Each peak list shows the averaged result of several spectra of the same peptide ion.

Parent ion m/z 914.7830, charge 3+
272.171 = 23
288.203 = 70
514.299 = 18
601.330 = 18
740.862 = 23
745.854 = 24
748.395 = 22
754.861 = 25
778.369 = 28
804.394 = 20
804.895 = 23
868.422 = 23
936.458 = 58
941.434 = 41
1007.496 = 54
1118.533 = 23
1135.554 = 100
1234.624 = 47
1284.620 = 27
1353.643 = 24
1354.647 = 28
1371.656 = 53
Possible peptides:
#1 LRSEYEYPVFSHVQAGMFSPELR	99%
Modified residues: none
Chemical formula: C125H184N32O36S
Theoretical neutral mass: 2741.3272 Da
Matched intensity: 94%
Fragment annotation:
272.171 = 23 ?
288.203 = 70 y2+
514.299 = 18 y4+
601.330 = 18 y5+
740.862 = 23 ?
745.854 = 24 b12-H2O++
748.395 = 22 y6+
754.861 = 25 b12++
778.369 = 28 b6+
804.394 = 20 b13++
804.895 = 23 b13++ isotope
868.422 = 23 b14++
936.458 = 58 y8+
941.434 = 41 b7+
1007.496 = 54 y9+
1118.533 = 23 y10-NH3+
1135.554 = 100 y10+
1234.624 = 47 y11+
1284.620 = 27 b10+
1353.643 = 24 b11-H2O+
1354.647 = 28 b11-H2O+ isotope
1371.656 = 53 b11+

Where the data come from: The sample under study is from Escherichia coli. Frag. method: HCD.